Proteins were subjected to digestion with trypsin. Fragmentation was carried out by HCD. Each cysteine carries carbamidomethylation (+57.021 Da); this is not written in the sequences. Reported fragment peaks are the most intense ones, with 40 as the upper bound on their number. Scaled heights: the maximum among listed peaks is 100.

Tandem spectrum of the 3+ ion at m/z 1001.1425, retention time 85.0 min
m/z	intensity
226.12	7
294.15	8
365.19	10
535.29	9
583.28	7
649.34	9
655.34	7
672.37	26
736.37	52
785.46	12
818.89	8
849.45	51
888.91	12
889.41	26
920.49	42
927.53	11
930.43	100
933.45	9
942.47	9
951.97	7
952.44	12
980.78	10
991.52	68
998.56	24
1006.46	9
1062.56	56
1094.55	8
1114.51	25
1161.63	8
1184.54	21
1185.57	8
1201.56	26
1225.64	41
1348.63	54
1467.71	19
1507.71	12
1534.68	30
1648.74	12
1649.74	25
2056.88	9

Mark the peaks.
294.15 -> y2 +M[+15.9949]K; 365.19 -> y3 +A; 535.29 -> y5 +GL; 649.34 -> y6 +N; 736.37 -> y7 +S; 849.45 -> y8 +L; 920.49 -> y9 +A; 991.52 -> y10 +A; 1062.56 -> y11 +A; 1225.64 -> y12 +Y; 1467.71 -> y14 +NQ; 930.43 -> b10; 1114.51 -> b12 +PS; 1201.56 -> b13 +S; 1348.63 -> b14 +F; 1534.68 -> b15 +W; 1648.74 -> b16 +N; 888.91 -> b17(2+) +Q; 672.37 -> y7-CH4SO; 785.46 -> y8-CH4SO; 927.53 -> y10-CH4SO; 998.56 -> y11-CH4SO; 1161.63 -> y12-CH4SO; 818.89 -> y15-NH3(2+); 1185.57 -> y23-H2O(2+); 1184.54 -> b13-NH3; 889.41 -> b17(2+) M+1

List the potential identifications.
DLAARSGSGDPSSFWNQYAAALSNGLAM[+15.9949]K (very high)

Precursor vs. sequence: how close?
Referenced to the computed m/z of 1001.1418, the error is +0.7 ppm.

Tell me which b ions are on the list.
b10, b12, b13, b14, b15, b16 and b17.

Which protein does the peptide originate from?
Sal-like protein 1 (SALL1, Q9NSC2), residues 1220 to 1248.

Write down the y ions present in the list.
y2, y3, y5, y6, y7, y8, y9, y10, y11, y12 and y14.